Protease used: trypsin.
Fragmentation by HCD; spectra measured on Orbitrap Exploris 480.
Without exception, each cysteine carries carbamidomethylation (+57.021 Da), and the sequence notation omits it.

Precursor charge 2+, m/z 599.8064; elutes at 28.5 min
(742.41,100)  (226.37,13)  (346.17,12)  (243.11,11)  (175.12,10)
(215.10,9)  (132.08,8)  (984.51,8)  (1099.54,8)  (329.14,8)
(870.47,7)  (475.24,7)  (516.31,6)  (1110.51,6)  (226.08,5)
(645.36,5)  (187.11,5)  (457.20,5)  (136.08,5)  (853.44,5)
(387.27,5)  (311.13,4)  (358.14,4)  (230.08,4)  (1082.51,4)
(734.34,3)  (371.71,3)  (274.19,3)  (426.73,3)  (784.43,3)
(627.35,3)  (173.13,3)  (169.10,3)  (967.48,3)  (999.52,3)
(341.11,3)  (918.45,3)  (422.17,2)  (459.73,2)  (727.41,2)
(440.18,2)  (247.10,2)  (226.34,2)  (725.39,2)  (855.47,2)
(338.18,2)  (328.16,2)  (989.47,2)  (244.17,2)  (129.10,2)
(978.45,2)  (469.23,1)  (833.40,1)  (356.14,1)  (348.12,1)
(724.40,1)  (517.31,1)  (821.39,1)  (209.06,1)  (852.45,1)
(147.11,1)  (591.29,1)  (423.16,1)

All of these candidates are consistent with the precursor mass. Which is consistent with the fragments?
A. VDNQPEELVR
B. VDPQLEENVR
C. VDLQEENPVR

A, i.e. VDNQPEELVR. The matched b and y ions number 13 for A, 5 for B and 5 for C.

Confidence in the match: confident
Peak annotations: 175.12: y1 | 274.19: y2 | 387.27: y3 | 516.31: y4 | 645.36: y5 | 742.41: y6 | 371.71: y6^2 | 870.47: y7 | 984.51: y8 | 1099.54: y9 | 215.10: b2 | 329.14: b3 | 457.20: b4 | 627.35: y5-H2O | 724.40: y6-H2O | 853.44: y7-NH3 | 426.73: y7-H2O^2 | 967.48: y8-NH3 | 1082.51: y9-NH3 | 311.13: b3-H2O | 440.18: b4-NH3 | 187.11: a2 | 230.08: int(DN) | 243.11: int(NQ) | 356.14: int(PEE) | 358.14: int(DNQ) | 469.23: int(PEEL)
Likely interfering peptide: SLGSAGPSGTLPR [z=2] - 727.41: y7 | 784.43: y8 | 855.47: y9 | 999.52: y11